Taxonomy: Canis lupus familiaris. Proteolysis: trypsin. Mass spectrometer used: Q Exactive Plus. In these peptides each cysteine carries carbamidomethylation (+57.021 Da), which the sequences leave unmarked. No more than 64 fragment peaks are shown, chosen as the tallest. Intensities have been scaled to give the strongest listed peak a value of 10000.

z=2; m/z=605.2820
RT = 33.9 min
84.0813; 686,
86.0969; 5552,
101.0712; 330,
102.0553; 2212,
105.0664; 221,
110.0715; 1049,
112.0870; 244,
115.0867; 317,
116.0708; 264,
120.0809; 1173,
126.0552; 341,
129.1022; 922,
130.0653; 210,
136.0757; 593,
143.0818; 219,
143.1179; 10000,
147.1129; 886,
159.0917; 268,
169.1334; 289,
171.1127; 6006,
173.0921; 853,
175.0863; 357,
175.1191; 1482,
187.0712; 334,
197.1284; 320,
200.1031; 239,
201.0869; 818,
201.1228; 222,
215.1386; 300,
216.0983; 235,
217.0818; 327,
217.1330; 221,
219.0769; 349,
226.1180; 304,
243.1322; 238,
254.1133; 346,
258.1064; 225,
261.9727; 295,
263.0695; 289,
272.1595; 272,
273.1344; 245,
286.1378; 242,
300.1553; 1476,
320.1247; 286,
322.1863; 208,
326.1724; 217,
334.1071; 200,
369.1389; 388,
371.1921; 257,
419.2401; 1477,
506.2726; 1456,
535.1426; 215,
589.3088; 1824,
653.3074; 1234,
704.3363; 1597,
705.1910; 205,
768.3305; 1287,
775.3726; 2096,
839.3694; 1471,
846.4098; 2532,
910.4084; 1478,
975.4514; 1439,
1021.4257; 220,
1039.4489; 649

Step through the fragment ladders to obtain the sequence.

Precursor neutral mass is 1208.549 Da (m/z 605.2820, charge state 2+).

Start at 19.018 (water plus a proton) and follow the y series from the C-terminus:
y1 175.1191: +156.1013 = R
y2 322.1863: +147.0672 = F
y3 419.2401: +97.0538 = P
y4 506.2726: +87.0325 = S
y5 653.3074: +147.0348 = M(+15.99)
y6 768.3305: +115.0231 = D
y7 839.3694: +71.0389 = A
y8 910.4084: +71.0390 = A
y9 1039.4489: +129.0405 = E
Gap from the last y ion to MH+: 170.11 = a gap that could be A + V, or G + L/I

From a start of one proton (1.007), the b ions read from the N-terminal end:
b2 171.1127: +170.1054 = a gap that could be A + V, or G + L/I
b3 300.1553: +129.0426 = E
b4 371.1921: +71.0368 = A

The steps fix <170.1054>EAADM(ox)SPFR, where a mass stands for residues that they leave open.

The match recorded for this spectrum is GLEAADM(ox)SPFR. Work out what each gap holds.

The gap of 170.1054 is GL, calculated 170.106.
The peptide's calculated mass is 1208.550 Da.

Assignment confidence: 0.99
Fragment assignments: 86.0969: immonium L/I, 102.0553: immonium E, 112.0870: immonium R-NH3, 115.0867: internal AA-CO, 120.0809: immonium F, 143.0818: internal AA, 143.1179: a_2, 171.1127: b_2, 173.0921: internal EA-CO, 175.1191: y_1, 187.0712: internal AD, 201.0869: internal EA, 215.1386: internal LE-CO, 243.1322: internal LE, 258.1064: internal AAD, 263.0695: internal DM(ox), 272.1595: a_3, 300.1553: b_3, 322.1863: y_2, 334.1071: internal ADM(ox), 371.1921: b_4, 419.2401: y_3, 506.2726: y_4, 589.3088: y_5-CH4SO, 653.3074: y_5, 704.3363: y_6-CH4SO, 768.3305: y_6, 775.3726: y_7-CH4SO, 839.3694: y_7, 846.4098: y_8-CH4SO, 910.4084: y_8, 975.4514: y_9-CH4SO, 1039.4489: y_9